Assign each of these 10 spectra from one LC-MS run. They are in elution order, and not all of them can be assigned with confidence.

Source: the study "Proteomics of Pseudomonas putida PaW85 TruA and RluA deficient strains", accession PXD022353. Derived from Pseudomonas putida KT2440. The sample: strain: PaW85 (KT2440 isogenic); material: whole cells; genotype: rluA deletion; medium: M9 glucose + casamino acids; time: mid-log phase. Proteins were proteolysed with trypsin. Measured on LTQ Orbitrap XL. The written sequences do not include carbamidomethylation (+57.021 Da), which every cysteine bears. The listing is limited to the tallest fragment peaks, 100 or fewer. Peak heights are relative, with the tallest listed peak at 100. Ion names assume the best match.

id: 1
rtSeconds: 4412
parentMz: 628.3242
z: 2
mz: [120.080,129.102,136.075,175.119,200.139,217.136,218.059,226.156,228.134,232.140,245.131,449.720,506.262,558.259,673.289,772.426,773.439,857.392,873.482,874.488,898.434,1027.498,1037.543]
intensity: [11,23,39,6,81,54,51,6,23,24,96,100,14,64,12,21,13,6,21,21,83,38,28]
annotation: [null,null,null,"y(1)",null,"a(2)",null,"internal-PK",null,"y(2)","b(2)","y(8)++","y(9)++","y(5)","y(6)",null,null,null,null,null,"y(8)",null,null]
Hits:
#1 MLLPKDPNDGR (almost certain)
Order not shown by the fragments: M1-L2, P4-K5, P7-D9

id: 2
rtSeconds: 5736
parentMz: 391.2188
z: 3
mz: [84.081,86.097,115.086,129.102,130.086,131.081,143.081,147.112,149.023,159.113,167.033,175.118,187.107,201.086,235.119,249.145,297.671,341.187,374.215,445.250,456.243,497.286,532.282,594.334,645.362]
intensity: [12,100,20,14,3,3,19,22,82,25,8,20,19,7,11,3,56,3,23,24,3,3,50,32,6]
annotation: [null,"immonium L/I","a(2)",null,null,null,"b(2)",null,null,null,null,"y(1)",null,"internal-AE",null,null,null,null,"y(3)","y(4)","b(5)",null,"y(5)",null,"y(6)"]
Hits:
#1 AAAELALSAAQR (almost certain)
Order not shown by the fragments: A3-L5, A10-Q11

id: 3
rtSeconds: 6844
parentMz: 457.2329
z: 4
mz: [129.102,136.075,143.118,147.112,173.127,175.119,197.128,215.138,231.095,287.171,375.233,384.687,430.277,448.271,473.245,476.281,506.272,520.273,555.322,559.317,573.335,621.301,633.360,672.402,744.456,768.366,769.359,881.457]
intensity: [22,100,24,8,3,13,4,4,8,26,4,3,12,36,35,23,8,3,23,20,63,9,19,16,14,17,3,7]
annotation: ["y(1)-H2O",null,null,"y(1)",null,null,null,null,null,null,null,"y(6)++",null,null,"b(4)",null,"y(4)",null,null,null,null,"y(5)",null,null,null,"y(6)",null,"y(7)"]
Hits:
#1 SRTQLTEEIFDCAKK (highly likely)
Order not shown by the fragments: S1-Q4, L5-E8, C12-K14
Apparently also in the isolation window: DKLIYYPTVTR, 3+, precursor 456.92. Ions: 175.12 = y(1), 375.23 = y(3), 476.28 = y(4), 573.34 = y(5), 633.36 = b(5)

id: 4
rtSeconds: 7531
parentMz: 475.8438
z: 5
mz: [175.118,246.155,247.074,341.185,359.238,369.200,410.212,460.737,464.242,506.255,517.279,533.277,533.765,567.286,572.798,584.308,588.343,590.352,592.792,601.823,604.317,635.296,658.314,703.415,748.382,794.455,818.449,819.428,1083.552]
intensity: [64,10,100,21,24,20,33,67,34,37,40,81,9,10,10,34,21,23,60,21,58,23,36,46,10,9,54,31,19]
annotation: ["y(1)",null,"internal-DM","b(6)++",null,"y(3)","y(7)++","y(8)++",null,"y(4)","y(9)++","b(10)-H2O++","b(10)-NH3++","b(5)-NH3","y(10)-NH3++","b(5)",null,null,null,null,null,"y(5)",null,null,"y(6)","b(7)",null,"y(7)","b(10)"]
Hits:
#1 QLRDAPLSSDMQLTALEHGHR (almost certain)
Order not shown by the fragments: Q1-A5, S8-D10, M11-Q12, G19-H20

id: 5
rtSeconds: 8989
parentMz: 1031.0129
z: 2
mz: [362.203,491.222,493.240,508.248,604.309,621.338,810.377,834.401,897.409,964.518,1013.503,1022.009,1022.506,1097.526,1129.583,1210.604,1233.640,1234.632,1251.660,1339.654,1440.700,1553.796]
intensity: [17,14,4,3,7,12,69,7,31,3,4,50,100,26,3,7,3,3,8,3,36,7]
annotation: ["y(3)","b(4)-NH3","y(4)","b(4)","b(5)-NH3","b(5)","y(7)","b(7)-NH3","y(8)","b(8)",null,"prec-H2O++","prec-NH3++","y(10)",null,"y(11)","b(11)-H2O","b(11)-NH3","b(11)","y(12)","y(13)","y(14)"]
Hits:
#1 QLEHLTELSLSPGYMSQK (more likely than not)
#2 QLEHITELSLSPGYMSQK (less likely)

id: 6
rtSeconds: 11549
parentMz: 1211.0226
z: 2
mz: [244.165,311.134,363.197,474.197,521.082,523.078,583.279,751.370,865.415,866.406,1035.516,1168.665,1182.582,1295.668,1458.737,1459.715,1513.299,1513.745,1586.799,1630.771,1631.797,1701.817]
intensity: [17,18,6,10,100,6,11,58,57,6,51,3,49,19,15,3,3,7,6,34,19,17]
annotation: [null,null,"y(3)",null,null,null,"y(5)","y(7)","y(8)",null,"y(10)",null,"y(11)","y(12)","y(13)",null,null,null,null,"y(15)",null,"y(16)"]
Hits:
#1 SGDSDEEAGDYLFGINPAGYTSR (highly likely)
Order not shown by the fragments: S1-E7, G9-D10, G14-I15, P17-A18, G19-Y20, T21-R23

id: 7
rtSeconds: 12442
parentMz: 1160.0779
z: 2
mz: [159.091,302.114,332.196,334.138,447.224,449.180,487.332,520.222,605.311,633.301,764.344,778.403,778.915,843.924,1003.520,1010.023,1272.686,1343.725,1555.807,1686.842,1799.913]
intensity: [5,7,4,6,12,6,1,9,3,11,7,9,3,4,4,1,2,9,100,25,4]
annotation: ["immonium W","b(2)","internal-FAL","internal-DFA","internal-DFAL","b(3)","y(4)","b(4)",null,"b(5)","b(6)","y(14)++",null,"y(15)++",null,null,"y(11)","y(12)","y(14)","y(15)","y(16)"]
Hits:
#1 WDFALMPDASQEQALEALRK (highly likely)
Order not shown by the fragments: W1-D2, P7-D8, S10-E16, A17-K20

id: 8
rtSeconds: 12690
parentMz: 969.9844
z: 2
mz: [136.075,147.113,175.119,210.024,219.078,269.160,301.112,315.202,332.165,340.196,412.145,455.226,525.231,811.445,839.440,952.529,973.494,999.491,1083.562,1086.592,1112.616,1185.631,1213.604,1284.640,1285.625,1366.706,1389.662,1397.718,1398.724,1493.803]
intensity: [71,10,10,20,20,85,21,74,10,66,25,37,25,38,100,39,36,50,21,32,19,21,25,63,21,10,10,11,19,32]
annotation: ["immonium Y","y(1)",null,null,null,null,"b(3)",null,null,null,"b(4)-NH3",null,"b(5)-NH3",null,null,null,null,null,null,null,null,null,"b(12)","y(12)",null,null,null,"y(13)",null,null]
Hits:
#1 QGDQLLATIGTDYSDLTK (highly likely)
Order not shown by the fragments: Q1-D3, Q4-L5, A7-D12, Y13-T17

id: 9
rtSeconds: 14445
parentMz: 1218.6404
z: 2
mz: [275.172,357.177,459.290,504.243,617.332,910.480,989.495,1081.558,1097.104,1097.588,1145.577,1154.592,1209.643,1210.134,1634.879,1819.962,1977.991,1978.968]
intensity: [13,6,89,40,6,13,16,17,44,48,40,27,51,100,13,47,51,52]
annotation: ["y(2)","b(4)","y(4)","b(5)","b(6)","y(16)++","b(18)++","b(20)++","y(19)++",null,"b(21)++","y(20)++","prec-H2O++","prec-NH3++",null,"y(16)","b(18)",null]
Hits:
#1 AGDLFIGKEEASLRDIFDALQK (highly likely)
Order not shown by the fragments: A1-G2, G7-D18, A19-L20

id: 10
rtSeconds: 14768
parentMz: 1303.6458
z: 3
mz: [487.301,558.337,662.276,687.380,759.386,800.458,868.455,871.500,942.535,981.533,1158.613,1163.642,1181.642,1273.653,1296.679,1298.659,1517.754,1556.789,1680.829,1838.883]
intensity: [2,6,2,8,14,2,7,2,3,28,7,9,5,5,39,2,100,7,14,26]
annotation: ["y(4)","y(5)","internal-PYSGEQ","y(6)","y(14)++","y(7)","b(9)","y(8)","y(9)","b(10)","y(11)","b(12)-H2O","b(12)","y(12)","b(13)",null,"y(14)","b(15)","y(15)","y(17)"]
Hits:
#1 SAISSLTHAISLDPYSGEQIGTYPFDTDAALEAALQR (highly likely)
Order not shown by the fragments: S1-A9, S11-L12, P14-Y15, S16-I20, G21-T22, P24-F25, T27-D28, A34-R37